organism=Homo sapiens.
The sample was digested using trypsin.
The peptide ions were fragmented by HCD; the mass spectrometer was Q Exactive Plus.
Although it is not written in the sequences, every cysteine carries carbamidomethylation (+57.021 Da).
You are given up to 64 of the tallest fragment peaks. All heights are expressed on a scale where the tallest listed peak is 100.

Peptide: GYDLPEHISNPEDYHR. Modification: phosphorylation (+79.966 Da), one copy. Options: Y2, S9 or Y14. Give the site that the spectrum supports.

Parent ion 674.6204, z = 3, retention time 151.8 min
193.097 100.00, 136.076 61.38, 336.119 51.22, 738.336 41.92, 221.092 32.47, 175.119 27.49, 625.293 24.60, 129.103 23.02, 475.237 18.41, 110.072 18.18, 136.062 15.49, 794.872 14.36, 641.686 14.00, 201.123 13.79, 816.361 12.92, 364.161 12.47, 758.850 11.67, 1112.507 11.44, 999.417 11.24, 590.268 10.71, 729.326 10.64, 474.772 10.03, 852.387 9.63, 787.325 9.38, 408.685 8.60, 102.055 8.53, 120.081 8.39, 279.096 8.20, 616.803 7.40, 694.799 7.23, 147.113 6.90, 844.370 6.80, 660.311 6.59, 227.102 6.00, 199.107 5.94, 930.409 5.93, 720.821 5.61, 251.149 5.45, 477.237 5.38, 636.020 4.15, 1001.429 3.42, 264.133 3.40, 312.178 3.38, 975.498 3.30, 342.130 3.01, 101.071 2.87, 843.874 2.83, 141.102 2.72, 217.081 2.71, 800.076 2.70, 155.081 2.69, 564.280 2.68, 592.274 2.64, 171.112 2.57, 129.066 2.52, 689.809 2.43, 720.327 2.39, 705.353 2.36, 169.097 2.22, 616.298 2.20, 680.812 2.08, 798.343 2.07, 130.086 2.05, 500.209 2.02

With the modification at S9, the peptide reads GYDLPEHIS(+79.97)NPEDYHR. y(3) at 475.237, y(4) at 590.268 and y(6) at 816.361 can be matched with the modification on S9, but not with it on Y14. Evidence: b(2) at 221.092, b(3) at 336.119 and y(12)++ at 787.325. Fits S9. Does not fit Y2.

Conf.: confident, 99%
Marked peaks: 102.055: immonium E | 110.072: immonium H | 136.076: immonium Y | 175.119: y(1) | 193.097: a(2) | 199.107: internal-PE-CO | 221.092: b(2) | 227.102: internal-PE | 251.149: internal-HI | 279.096: internal-YD | 312.178: y(2) | 336.119: b(3) | 342.130: internal-PED | 364.161: internal-PEH | 408.685: y(6)++ | 475.237: y(3) | 590.268: y(4) | 625.293: y(10)-H3PO4++ | 689.809: y(11)-H3PO4++ | 738.336: y(12)-H3PO4++ | 787.325: y(12)++ | 794.872: y(13)-H3PO4++ | 798.343: y(6)-H2O | 816.361: y(6) | 843.874: y(13)++ | 852.387: y(14)-H3PO4++ | 930.409: y(7) | 999.417: y(8)-H3PO4 | 1112.507: y(9)-H3PO4